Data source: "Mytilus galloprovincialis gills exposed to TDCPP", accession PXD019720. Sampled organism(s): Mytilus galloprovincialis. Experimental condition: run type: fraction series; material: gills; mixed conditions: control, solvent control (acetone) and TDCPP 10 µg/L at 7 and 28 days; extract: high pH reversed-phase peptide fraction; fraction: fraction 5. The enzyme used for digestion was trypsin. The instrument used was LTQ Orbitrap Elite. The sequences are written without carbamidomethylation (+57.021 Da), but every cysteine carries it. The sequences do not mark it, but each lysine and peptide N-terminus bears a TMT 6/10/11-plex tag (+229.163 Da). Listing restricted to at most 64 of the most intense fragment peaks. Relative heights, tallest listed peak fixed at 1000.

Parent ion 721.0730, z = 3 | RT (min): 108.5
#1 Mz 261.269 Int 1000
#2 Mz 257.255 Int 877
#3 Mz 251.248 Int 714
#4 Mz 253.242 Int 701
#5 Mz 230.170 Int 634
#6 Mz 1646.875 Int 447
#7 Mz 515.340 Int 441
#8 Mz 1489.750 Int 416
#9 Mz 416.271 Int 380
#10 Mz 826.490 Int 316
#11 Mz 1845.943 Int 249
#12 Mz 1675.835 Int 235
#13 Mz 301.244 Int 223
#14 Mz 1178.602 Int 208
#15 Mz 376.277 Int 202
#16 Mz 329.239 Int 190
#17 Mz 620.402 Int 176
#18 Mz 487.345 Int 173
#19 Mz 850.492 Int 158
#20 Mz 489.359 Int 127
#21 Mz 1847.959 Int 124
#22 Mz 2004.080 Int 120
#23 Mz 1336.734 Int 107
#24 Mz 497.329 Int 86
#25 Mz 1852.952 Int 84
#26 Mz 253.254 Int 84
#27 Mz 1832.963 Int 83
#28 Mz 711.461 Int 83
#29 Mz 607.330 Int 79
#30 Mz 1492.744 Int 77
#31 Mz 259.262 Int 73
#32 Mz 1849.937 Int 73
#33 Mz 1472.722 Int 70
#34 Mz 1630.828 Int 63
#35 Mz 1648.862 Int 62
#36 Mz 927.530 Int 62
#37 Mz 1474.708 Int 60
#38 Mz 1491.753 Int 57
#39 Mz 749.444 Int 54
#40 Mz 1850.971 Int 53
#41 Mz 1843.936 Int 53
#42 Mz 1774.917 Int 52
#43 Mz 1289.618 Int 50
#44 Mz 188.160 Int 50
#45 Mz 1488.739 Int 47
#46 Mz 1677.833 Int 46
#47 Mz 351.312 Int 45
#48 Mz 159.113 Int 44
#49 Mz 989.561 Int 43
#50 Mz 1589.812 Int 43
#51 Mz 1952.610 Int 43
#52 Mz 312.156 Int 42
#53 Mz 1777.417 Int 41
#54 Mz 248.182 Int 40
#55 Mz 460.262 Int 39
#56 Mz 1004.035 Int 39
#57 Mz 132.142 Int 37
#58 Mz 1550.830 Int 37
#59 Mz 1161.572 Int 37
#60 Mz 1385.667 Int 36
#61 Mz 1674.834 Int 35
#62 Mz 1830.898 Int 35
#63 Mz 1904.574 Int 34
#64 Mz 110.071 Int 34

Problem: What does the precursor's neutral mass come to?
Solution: Taking the proton mass 1.00728 off the m/z and then multiplying by 3 gives 2160.197 Da.

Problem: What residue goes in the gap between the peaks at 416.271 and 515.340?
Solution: gap=99.069; residue=valine (V); residue mass=99.068

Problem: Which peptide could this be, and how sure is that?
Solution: VSVPVDTNNRTEMLK
Confidence: confident, 99%

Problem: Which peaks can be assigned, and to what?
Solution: 230.170 is tag ion; 301.244 is a1; 312.156 is int(PVD); 329.239 is b1; 376.277 is y1; 416.271 is b2; 487.345 is a3; 489.359 is y2; 497.329 is b3-H2O; 515.340 is b3; 620.402 is y3; 711.461 is b5; 749.444 is y4; 826.490 is b6; 850.492 is y5; 927.530 is b7; 989.561 is y6-NH3; 1646.875 is y12; 1832.963 is y14

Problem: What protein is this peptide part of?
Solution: T-complex protein 1 subunit gamma (MGAL_10B045518, A0A8B6E7D7), residues 130 to 144.

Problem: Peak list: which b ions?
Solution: b1, b2, b3, b5, b6 and b7.